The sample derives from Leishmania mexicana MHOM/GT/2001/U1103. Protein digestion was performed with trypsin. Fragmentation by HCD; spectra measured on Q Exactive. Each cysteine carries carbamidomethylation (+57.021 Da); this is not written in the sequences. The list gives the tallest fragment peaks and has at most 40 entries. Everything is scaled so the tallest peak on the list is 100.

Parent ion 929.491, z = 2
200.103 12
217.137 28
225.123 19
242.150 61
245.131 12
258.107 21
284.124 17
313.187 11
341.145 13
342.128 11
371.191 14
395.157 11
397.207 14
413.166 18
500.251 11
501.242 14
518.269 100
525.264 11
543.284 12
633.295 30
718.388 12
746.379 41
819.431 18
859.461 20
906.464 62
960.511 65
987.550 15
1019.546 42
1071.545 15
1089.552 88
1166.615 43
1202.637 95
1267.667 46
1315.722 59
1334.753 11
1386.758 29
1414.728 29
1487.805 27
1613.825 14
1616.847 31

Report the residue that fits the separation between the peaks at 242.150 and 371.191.
The gap comes to 129.041. The residue that fits is glutamate (E), residue mass 129.043.

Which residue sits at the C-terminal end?
Arginine (R).

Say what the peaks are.
518.269 [y4], 633.295 [y5 +D], 746.379 [y6 +I], 859.461 [y7 +I], 960.511 [y8 +T], 1089.552 [y9 +E], 1202.637 [y10 +L], 1315.722 [y11 +L], 1386.758 [y12 +A], 1487.805 [y13 +T], 1616.847 [y14 +E], 242.150 [b2 +LQ], 371.191 [b3 +E], 501.242 [y4-NH3], 1071.545 [y9-H2O], 225.123 [b2-NH3], 525.264 [b5-H2O], 258.107 [internal QE]

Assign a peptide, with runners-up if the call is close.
{"LQETALLETIIDQQSR": "fairly confident, 90%"}

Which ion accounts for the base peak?
m/z 518.269, ion y4, the last 4 residues (QQSR), charge 1+.

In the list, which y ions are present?
y4, y5, y6, y7, y8, y9, y10, y11, y12, y13 and y14.